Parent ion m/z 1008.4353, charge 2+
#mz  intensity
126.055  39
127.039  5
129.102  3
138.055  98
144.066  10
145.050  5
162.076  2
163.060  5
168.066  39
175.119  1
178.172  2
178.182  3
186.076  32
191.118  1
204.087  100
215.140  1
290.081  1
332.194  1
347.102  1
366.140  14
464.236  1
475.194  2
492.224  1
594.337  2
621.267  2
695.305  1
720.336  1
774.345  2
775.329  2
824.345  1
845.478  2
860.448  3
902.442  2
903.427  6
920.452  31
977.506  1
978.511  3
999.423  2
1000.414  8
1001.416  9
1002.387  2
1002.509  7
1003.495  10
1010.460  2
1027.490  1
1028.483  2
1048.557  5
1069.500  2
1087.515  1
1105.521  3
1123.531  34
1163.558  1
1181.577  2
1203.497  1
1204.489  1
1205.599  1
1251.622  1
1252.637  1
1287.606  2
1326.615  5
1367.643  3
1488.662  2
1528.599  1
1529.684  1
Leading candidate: LSVEC(+57.02)ANK, glycosylated (about 1095 Da of glycan, composition uncertain) 90%
Matched peaks: y3 = 332.194 | y4 = 492.224 | y5 = 621.267 | y6 = 720.336 | b7 = 774.345 | y1-H2O = 129.102 | y4-NH3 = 475.194 | ox HexNAc fragment = 138.055 | ox HexNAc fragment = 144.066 | ox HexNAc-2H2O = 168.066 | ox HexNAc-H2O = 186.076 | ox HexNAc = 204.087 | ox HexHexNAc = 366.140 | Y0 = 920.452 | Y1 = 1123.531 | Y2 = 1326.615 | Y3 = 1488.662 | int(EC(+57.02)) = 290.081

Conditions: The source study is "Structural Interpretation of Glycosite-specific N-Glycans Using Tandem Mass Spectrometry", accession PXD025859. Recorded for this sample: organism: Mus musculus; material: brain; treatment: sialidase. Proteins were digested with trypsin. Peptides were fragmented with HCD and the spectra were recorded on Orbitrap Fusion Lumos.